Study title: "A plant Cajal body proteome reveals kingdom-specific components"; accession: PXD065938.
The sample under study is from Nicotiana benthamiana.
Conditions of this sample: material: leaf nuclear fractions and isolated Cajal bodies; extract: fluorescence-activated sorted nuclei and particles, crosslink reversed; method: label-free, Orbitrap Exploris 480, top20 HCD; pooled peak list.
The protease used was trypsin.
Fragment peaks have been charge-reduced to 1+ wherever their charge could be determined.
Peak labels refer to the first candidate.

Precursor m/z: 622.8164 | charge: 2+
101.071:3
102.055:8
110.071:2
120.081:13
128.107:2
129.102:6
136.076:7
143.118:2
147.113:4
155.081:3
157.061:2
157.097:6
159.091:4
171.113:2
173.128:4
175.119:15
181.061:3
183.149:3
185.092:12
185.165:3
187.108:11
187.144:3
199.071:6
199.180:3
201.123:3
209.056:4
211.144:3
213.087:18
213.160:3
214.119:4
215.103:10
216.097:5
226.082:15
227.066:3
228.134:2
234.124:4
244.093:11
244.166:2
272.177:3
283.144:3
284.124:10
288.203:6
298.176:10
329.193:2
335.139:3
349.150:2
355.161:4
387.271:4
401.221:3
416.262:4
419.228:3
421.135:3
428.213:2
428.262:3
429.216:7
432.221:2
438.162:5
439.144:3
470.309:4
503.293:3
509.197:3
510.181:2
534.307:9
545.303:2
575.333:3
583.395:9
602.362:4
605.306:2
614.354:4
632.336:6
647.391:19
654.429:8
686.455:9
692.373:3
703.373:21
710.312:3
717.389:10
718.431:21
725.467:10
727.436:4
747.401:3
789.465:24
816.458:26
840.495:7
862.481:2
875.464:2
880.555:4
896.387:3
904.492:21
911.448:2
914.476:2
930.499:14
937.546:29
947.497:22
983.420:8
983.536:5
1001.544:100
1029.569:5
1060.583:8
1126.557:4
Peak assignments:
y1 175.119
y2 288.203
y3 387.271
y4 534.307
y5 647.391
y6 718.431
y7 789.465
y8 904.492
y9 1001.544
b2 244.093
y4-CH4SO 470.309
y5-CH4SO 583.395
y6-CH4SO 654.429
y7-CH4SO 725.467
y8-CH4SO 840.495
y9-CH4SO 937.546
y9-H2O 983.536
b2-H2O 226.082
b2-NH3 227.066
b4-H2O 438.162
b4-NH3 439.144
b5-H2O 509.197
b5-NH3 510.181
a1 102.055
a2 216.097
internal PDA 284.124
internal PDAA 355.161
Peptide call: ENPDAALM(ox)VLR, firm
PTMs: oxidation on M8
Intensity explained: 48%
Bonds covered: 9 of 10
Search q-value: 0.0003
Measured neutral mass: 1243.618 Da
Stretches of unproven order: E1-N2